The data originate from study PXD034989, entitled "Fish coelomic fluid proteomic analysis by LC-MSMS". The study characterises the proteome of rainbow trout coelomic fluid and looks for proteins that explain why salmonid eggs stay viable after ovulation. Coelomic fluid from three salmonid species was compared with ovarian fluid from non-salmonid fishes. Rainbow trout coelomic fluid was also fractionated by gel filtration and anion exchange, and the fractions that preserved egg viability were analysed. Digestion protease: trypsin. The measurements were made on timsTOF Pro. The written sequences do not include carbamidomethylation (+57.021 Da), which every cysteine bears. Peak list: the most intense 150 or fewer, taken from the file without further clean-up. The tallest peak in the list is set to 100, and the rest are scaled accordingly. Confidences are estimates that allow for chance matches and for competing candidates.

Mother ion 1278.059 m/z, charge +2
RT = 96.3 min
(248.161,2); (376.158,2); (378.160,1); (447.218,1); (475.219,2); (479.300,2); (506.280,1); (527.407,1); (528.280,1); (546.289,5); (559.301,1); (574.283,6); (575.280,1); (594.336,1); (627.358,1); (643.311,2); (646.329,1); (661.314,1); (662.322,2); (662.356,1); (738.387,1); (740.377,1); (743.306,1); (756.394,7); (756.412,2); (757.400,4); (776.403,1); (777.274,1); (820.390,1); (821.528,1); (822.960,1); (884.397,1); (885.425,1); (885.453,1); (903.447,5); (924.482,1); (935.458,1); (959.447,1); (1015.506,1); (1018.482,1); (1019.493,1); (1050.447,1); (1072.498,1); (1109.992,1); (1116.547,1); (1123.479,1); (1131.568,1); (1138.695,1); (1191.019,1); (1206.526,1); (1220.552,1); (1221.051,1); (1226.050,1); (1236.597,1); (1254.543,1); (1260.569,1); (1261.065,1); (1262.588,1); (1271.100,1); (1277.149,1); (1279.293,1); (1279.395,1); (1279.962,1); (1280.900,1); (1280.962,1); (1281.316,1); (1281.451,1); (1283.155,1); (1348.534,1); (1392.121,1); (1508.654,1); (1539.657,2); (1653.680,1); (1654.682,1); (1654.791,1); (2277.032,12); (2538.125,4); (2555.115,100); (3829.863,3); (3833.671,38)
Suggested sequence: DYPVVSIEDPFDQDDWEAWTK - high, 99%
Intensity explained: 61%; Bonds covered: 11 of 20; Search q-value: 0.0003; Residues whose order the peaks leave open: P3-V4, I7-E8, P10-F11, D12-Q13, W16-W19, T20-K21
Interpreted peaks: y(2) (248.161) | b(4) (475.219) | a(5) (546.289) | b(5) (574.283) | b(6)-H2O (643.311) | b(6) (661.314) | b(7)-H2O (756.394) | b(7)-H2O+i (757.400) | y(6) (820.390) | b(8)-H2O (885.425) | b(8) (903.447) | b(9) (1018.482) | b(9)+i (1019.493) | y(8) (1050.447) | y(20)²⁺ (1220.552) | y(20)²⁺+i (1221.051) | b(11) (1262.588) | y(19) (2277.032) | p (2555.115)